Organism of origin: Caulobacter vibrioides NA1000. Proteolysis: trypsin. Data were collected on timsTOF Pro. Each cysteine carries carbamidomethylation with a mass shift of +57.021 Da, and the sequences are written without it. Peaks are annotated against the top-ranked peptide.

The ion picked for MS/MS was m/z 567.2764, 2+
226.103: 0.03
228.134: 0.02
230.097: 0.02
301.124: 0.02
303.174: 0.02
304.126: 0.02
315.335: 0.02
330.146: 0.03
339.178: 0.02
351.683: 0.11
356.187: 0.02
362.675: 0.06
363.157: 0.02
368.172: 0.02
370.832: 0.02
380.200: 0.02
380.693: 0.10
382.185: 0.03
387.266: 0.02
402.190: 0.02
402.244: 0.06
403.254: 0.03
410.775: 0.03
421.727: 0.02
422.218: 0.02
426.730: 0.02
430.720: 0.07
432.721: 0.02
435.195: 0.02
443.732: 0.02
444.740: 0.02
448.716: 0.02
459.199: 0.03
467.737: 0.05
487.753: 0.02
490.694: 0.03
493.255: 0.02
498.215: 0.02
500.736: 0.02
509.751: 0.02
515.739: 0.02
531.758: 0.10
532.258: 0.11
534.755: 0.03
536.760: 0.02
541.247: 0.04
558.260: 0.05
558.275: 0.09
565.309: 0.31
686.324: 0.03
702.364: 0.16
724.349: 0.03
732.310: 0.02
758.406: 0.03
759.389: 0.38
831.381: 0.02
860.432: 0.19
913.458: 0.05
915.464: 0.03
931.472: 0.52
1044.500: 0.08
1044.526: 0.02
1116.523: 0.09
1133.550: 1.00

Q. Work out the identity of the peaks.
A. 303.174 -> y2 | 402.244 -> y3 | 565.309 -> y4 | 702.364 -> y5 | 351.683 -> y5^2 | 759.389 -> y6 | 380.200 -> y6^2 | 860.432 -> y7 | 430.720 -> y7^2 | 931.472 -> y8 | 531.758 -> y9^2 | 732.310 -> b7 | 831.381 -> b8 | 913.458 -> y8-18 | 1044.500 -> y9-18 | 558.275 -> precursor-18^2 | 1133.550 -> precursor | 228.134 -> internal VQ | 459.199 -> internal TGHY | 532.258 -> y9^2 isotope

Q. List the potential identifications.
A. AMATGHYVQR
P(correct): 99%

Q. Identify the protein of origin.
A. tRNA-specific 2-thiouridylase MnmA (mnmA, P58074), residues 130 to 139.

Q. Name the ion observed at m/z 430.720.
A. The ion y7^2 gives the peak at m/z 430.720; it corresponds to the last 7 residues (TGHYVQR), charge 2+.

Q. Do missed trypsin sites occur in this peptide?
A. No missed sites.

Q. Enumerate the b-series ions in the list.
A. b7 and b8.